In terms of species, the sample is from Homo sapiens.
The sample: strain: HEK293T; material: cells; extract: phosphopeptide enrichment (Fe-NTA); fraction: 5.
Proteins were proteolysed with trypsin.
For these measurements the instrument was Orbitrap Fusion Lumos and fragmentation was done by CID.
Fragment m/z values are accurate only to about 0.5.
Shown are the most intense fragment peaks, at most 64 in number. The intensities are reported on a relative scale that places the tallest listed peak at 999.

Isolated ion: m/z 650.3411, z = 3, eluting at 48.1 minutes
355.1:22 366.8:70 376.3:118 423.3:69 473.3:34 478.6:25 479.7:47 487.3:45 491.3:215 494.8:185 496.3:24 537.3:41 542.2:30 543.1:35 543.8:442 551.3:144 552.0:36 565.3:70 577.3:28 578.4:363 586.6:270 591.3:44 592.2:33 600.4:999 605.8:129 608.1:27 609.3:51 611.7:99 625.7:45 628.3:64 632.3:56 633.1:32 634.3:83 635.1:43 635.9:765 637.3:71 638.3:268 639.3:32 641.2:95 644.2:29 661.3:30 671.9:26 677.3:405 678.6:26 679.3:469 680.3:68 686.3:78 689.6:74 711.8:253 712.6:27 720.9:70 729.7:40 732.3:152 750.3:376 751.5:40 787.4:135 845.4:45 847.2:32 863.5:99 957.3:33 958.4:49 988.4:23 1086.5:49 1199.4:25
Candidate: (tmt)-HVVS(ph)PEQIATSDK(tmt)
Reliability: 99%
Modifications: a TMT 6/10/11-plex tag on the N-terminus, phosphorylation on S4 and a TMT 6/10/11-plex tag on K13 | Molecular formula: C76[13C]8H140N19[15N]2O29P | Calculated monoisotopic mass: 1948.0073 Da | Cleavages seen: 9 of 12 | Measured neutral mass: 1948.001 Da
Matched peaks:
355.1 22 n/a
366.8 70 n/a
376.3 118 y1
423.3 69 n/a
473.3 34 y2-H2O
478.6 25 n/a
479.7 47 b6²⁺
487.3 45 n/a
491.3 215 y2
494.8 185 b7-H3PO4²⁺
496.3 24 y7²⁺
537.3 41 a3
542.2 30 n/a
543.1 35 n/a
543.8 442 b7²⁺
551.3 144 b8-H3PO4²⁺
552.0 36 n/a
565.3 70 b3
577.3 28 n/a
578.4 363 y3
586.6 270 n/a
591.3 44 n/a
592.2 33 n/a
600.4 999 b8²⁺
605.8 129 n/a
608.1 27 n/a
609.3 51 y9²⁺
611.7 99 n/a
625.7 45 n/a
628.3 64 n/a
632.3 56 n/a
633.1 32 n/a
634.3 83 b4-H3PO4
635.1 43 b4-H3PO4 isotope
635.9 765 b9²⁺
637.3 71 b10-H3PO4²⁺
638.3 268 n/a
639.3 32 n/a
641.2 95 n/a
644.2 29 n/a
661.3 30 y4-H2O
671.9 26 n/a
677.3 405 b10-H2O²⁺
678.6 26 n/a
679.3 469 y4
680.3 68 y4 isotope
686.3 78 b10²⁺
689.6 74 n/a
711.8 253 n/a
712.6 27 n/a
720.9 70 n/a
729.7 40 n/a
732.3 152 b4
750.3 376 y5
751.5 40 n/a
787.4 135 b12²⁺
845.4 45 n/a
847.2 32 n/a
863.5 99 y6
957.3 33 n/a
958.4 49 b6
988.4 23 n/a
1086.5 49 b7
1199.4 25 n/a